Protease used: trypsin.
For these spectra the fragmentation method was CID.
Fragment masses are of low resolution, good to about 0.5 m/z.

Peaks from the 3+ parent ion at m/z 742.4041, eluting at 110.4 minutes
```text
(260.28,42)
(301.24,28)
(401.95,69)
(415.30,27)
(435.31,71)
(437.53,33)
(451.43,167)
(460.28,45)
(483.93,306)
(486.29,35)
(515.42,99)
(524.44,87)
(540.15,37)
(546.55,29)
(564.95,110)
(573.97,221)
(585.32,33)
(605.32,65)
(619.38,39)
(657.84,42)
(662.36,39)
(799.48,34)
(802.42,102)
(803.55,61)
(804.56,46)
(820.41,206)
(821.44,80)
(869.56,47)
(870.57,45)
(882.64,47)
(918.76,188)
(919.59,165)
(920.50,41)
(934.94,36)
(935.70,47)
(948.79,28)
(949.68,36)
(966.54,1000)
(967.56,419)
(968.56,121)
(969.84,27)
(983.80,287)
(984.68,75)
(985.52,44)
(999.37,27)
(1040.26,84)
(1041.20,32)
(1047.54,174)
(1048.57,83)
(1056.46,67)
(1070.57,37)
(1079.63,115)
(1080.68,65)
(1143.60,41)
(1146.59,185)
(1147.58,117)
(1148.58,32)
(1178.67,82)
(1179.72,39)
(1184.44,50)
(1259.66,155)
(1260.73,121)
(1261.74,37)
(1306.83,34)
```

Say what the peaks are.
- 260.28: y2
- 619.38: y5
- 869.56: y7
- 435.31: y7^2
- 966.54: y8
- 483.93: y8^2
- 1079.63: y9
- 1178.67: y10
- 1306.83: y11
- 605.32: b5
- 662.36: b6
- 820.41: b8
- 460.28: b9^2
- 1047.54: b10
- 524.44: b10^2
- 1146.59: b11
- 573.97: b11^2
- 1259.66: b12
- 918.76: b17^2
- 983.80: b18^2
- 1040.26: b19^2
- 451.43: b9-H2O^2
- 515.42: b10-H2O^2
- 564.95: b11-H2O^2
- 821.44: b8+i
- 967.56: y8+i
- 1048.57: b10+i
- 1080.68: y9+i
- 1147.58: b11+i
- 1179.72: y10+i
- 1260.73: b12+i

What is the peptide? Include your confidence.
RGDYLGGTVQVIPHITEEIK
Conf.: high

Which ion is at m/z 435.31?
The peak at m/z 435.31 is assigned to y7^2, which represents the last 7 residues (HITEEIK), charge 2+.

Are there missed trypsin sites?
1 skipped, after R1.

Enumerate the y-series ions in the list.
y2, y5, y7, y8, y9, y10 and y11.

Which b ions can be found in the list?
b5, b6, b8, b9, b10, b11, b12, b17, b18 and b19.